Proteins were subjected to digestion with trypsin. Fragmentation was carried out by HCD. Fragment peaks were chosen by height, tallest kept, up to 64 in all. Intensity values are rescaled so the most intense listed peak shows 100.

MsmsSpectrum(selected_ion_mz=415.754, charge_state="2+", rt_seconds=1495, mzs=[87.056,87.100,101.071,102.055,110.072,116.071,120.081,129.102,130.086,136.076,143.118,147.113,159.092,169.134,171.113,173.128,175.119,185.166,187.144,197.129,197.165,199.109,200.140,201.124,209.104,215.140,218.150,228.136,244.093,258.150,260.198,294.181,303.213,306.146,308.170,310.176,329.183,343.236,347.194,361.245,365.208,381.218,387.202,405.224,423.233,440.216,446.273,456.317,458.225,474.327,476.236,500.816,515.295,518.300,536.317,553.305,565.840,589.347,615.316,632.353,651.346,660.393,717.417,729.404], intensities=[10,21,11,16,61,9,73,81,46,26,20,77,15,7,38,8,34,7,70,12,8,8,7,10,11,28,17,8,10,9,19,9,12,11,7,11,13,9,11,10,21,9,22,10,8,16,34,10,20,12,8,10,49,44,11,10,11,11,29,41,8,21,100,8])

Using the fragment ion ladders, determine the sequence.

The precursor, m/z 415.754 with charge state 2+, has neutral mass 829.493 Da.

y series, read from the C-terminus, beginning at water plus a proton (19.018):
y1 147.113: +128.095 = K
y2 260.198: +113.085 = L/I
y3 361.245: +101.047 = T
y4 474.327: +113.082 = L/I
y? 660.393: +186.066 = possibly W, or A + D, or E + G (order not shown)
y? 717.417: +57.024 = G
Intact peptide (MH+) less the final y ion: 113.08 = L/I

From these steps alone: LG<gap 186.066>LTLK. Any L could be I.

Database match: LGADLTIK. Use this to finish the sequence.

- AD: calculated 186.064, observed 186.066
Calculated mass 829.491 Da; observed 829.493 Da.

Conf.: 99%
Assignments: 129.102 y1-H2O, 130.086 y1-NH3, 143.118 a2, 147.113 y1, 171.113 b2, 244.093 int GAD, 260.198 y2, 343.236 y3-H2O, 361.245 y3, 456.317 y4-H2O, 474.327 y4, 553.305 b6-H2O, 660.393 y6, 717.417 y7